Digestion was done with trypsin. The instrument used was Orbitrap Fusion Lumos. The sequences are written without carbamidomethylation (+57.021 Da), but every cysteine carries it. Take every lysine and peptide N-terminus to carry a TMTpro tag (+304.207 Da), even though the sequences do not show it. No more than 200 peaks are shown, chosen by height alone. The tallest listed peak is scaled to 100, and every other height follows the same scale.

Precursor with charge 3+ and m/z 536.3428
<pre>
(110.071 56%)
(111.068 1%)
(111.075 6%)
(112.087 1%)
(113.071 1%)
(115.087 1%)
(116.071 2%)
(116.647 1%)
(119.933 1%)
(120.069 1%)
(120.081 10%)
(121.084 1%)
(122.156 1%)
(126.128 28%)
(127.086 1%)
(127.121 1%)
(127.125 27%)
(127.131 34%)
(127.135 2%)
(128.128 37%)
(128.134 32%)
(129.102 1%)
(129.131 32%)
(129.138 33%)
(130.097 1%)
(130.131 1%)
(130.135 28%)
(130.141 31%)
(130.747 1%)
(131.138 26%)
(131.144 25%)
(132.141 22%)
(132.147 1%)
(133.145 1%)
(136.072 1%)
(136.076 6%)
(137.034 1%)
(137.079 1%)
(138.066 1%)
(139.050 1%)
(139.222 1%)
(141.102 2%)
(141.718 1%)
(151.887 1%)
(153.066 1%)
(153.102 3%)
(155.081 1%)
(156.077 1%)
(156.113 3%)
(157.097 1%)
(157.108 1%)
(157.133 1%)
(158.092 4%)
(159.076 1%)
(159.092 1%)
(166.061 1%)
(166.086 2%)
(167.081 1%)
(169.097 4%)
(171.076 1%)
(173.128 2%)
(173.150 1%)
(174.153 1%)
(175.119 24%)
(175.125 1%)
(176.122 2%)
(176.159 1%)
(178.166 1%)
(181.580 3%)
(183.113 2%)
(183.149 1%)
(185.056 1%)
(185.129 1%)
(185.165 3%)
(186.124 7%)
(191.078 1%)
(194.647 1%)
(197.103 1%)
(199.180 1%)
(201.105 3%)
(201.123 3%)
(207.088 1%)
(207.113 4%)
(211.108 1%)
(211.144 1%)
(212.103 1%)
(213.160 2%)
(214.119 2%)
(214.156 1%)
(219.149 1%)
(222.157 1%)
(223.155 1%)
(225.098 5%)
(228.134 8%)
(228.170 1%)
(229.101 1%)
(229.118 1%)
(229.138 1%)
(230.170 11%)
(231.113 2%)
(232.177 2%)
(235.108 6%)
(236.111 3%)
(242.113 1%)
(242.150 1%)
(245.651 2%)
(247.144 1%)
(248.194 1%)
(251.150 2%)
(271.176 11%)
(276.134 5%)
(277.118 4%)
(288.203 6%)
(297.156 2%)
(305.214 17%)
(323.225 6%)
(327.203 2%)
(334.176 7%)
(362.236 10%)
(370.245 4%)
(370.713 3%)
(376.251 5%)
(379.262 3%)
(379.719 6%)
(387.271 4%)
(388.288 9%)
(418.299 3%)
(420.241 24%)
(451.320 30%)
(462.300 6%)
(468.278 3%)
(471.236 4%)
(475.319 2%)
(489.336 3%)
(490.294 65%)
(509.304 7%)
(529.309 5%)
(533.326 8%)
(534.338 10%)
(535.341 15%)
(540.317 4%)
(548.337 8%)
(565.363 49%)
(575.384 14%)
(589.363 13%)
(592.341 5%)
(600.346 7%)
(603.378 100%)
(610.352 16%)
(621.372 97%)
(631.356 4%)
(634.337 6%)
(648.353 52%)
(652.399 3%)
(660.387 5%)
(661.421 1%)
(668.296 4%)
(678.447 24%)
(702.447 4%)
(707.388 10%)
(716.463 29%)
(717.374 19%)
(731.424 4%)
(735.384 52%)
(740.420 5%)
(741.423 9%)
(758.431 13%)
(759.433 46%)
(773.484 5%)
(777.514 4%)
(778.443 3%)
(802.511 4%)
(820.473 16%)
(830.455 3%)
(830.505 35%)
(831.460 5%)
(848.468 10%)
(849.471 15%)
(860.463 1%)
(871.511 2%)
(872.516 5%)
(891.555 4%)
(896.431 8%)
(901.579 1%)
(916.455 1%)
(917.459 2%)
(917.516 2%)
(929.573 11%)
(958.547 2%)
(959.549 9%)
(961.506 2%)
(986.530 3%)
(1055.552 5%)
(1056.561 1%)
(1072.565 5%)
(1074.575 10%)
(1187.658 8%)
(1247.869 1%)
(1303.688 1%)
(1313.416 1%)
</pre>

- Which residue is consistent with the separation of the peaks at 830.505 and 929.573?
  A difference of 99.068 is observed; it matches valine (V), residue mass 99.068.

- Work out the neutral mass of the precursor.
  1606.007 Da, the result of (m/z minus 1.00728) times 3.

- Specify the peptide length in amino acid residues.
  It has 9 residues.

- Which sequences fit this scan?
  GQIINVLNK (99%)

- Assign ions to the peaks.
  451.32 y1, 565.36 y2, 678.45 y3, 777.51 y4, 891.56 y5, 362.24 b1, 490.29 b2, 603.38 b3, 716.46 b4, 830.51 b5, 929.57 b6, 548.34 y2-NH3, 661.42 y3-NH3, 462.30 a2, 575.38 a3, 802.51 a5, 901.58 a6, 327.20 int INV, 305.21 cleaved tag, 126.13 tag reporter, 127.12 tag reporter, 127.13 tag reporter, 127.13 tag reporter, 127.14 tag reporter, 128.13 tag reporter, 128.13 tag reporter, 129.13 tag reporter, 129.14 tag reporter, 130.13 tag reporter, 130.14 tag reporter, 130.14 tag reporter, 131.14 tag reporter, 131.14 tag reporter, 132.14 tag reporter, 132.15 tag reporter, 133.15 tag reporter
Another precursor seems to contribute: DLDSLHSFVLR, 3+, precursor 535.97. Ions: 175.12 y1, 288.20 y2, 387.27 y3, 533.33 b2, 534.34 y4, 621.37 y5, 648.35 b3, 735.38 b4, 758.43 y6, 848.47 b5, 871.51 y7, 958.55 y8, 1072.57 b7